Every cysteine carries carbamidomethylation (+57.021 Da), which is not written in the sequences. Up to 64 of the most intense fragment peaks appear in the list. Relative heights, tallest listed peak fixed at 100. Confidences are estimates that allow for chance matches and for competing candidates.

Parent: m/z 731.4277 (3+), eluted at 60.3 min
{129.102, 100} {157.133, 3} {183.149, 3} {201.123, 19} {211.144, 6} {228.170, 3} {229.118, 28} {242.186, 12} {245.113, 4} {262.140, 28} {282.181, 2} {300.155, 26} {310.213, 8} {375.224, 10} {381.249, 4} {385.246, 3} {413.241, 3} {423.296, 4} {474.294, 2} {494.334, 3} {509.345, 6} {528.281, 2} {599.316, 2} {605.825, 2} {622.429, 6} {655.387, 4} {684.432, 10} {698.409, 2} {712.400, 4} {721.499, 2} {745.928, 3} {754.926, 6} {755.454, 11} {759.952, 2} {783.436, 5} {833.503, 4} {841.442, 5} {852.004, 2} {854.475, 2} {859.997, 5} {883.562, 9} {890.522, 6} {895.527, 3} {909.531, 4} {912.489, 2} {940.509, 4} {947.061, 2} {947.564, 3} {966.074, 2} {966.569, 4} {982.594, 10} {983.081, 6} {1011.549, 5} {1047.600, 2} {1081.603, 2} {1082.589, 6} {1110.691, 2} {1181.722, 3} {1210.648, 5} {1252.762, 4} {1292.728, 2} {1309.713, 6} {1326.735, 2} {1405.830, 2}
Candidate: VEALNGKEVAAQVKAPLVLKD 99%
Mods: none
Molecular formula: C98H170N26O30
Monoisotopic mass: 2191.2576 Da
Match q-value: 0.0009
Organism: Homo sapiens
Precursor neutral mass: 2191.261 Da
Residues whose order the peaks leave open: G6-K7, K14-A15, P16-L17, K20-D21
Identified fragments:
mz,ion
229.118,b(2)
262.140,y(2)
300.155,b(3)
201.123,a(2)
242.186,internal LK
684.432,y(6)
982.594,y(19)++
375.224,y(3)
883.562,y(8)
310.213,internal PLV
890.522,y(17)++
1082.589,b(11)
211.144,internal PL
1309.713,b(13)
754.926,b(15)++
1210.648,b(12)
1011.549,b(10)
841.442,b(8)
859.997,b(17)++
940.509,b(9)
423.296,internal PLVL
245.113,y(2)-NH3
833.503,y(16)++
655.387,y(19)+++
909.531,b(18)++
381.249,internal APLV
712.400,b(7)
966.569,b(19)++ isotope
1252.762,y(12)
183.149,internal PL-CO
1181.722,y(11)
947.564,y(18)++ isotope
745.928,b(15)-H2O++
385.246,a(4)
228.170,internal VK
413.241,b(4)
605.825,b(12)++
966.074,b(19)++
698.409,y(20)+++
282.181,internal APL
474.294,y(4)
1110.691,y(10)
947.061,y(18)++

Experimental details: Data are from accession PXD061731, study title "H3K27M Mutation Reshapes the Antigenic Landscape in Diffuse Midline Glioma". The sample analysed here came from Homo sapiens. Sample conditions: strain: BT245; material: cells; genotype: H3K27M knockout (mutant H3F3A allele disrupted); health: diffuse midline glioma, H3K27-altered; treatment: untreated; medium: tumour stem medium; extract: HLA class I immunoprecipitation (W6/32). Protease digestion: not performed. Data were collected with HCD fragmentation on Orbitrap Exploris 480.